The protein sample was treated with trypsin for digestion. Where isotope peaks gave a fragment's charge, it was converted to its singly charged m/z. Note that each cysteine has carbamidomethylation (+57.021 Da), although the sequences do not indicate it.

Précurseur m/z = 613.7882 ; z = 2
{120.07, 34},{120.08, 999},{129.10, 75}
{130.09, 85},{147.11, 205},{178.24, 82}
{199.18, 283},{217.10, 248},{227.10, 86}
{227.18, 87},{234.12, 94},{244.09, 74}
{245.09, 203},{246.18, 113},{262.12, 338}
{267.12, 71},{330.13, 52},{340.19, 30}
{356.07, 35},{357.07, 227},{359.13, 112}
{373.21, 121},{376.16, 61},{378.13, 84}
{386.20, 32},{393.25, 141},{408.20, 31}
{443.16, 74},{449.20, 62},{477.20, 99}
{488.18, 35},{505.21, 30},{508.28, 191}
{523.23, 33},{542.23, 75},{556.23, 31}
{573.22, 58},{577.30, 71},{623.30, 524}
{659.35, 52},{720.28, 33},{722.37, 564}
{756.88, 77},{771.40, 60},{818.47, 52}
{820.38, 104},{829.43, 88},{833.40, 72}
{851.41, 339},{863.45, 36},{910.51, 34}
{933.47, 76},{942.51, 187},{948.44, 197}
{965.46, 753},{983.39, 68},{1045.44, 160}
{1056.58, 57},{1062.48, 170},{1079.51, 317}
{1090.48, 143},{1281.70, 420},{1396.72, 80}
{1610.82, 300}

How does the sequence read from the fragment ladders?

The neutral mass is 1225.562 Da for the 2+ precursor at m/z 613.7882.

Reading from the C-terminal end, the y series starts at water plus a proton (19.018):
y1 147.11: +128.09 = K
y2 246.18: +99.07 = V
y3 393.25: +147.07 = F
y4 508.28: +115.03 = D
y5 623.30: +115.02 = D
y6 722.37: +99.07 = V
y7 851.41: +129.04 = E
y8 965.46: +114.05 = N
y9 1079.51: +114.05 = N
The last y ion falls 147.06 short of MH+, which corresponds to F

The b ions, taken from the N-terminus, build up from a proton (1.007):
b2 262.12: +261.11 = a gap (could be F + N, in either order)
b3 376.16: +114.04 = N
b4 505.21: +129.05 = E

The match is the peptide FNNEVDDFVK. Its calculated mass is 1225.562 Da.

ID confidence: secure, 99%
Fragment annotation:
120.08	imm F
965.46	y8
722.37	y6
623.30	y5
851.41	y7
262.12	b2
1079.51	y9
147.11	y1
245.09	b2-NH3
948.44	y8-NH3
508.28	y4
1062.48	y9-NH3
393.25	y3
246.18	y2
359.13	b3-NH3
477.20	internal VDDF
234.12	a2
130.09	y1-NH3
378.13	internal DDF
129.10	y1-H2O
244.09	internal NE
833.40	y7-H2O
376.16	b3
488.18	b4-NH3
505.21	b4